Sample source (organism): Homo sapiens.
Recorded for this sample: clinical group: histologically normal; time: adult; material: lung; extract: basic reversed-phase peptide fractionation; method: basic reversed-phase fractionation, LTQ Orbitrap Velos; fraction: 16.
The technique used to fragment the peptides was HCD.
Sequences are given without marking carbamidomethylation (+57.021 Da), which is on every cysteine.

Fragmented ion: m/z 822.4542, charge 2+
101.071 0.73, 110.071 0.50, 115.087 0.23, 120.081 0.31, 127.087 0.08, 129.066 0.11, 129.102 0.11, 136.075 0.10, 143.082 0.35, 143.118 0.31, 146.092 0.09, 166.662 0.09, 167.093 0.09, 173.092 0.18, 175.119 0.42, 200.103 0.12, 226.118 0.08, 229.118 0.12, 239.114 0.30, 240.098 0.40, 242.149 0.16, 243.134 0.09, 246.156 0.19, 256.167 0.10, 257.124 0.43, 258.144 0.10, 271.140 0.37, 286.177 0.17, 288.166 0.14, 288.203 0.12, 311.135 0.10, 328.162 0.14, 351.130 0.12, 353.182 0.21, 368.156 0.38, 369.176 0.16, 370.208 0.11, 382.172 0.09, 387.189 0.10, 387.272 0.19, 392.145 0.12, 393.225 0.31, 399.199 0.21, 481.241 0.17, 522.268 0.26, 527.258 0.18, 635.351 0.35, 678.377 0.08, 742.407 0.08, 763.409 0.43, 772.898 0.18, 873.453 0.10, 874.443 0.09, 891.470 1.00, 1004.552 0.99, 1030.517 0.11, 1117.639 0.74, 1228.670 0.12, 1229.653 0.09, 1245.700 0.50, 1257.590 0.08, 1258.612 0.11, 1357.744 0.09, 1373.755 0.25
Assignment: AAQQQLLQQLEFAR [high, 99%]
Calculated mass: 1642.8791 Da
Precursor error: +9.0 ppm
Matched intensity: 64%
Bonds covered: 12 of 13
Organism: Homo sapiens
Fragment assignments:
ion	m/z
y7	891.47
y8	1004.55
y9	1117.64
Imm-Q	101.07
y10	1245.70
internal-QQ	257.12
y6	763.41
y1	175.12
b3	271.14
y5	635.35
b2	143.08
y3	393.23
Imm-F	120.08
y4	522.27
y11	1373.76
a2	115.09
b4	399.20
y2	246.16
b5	527.26
internal-QL	242.15
internal-AQQ	328.16
y10-NH3	1228.67
internal-AQ	200.10
internal-QQL	370.21
y7-H2O	873.45
y7-NH3	874.44
b4-NH3	382.17
internal-LE	243.13
y11-H2O++	678.38
y12-H2O++	742.41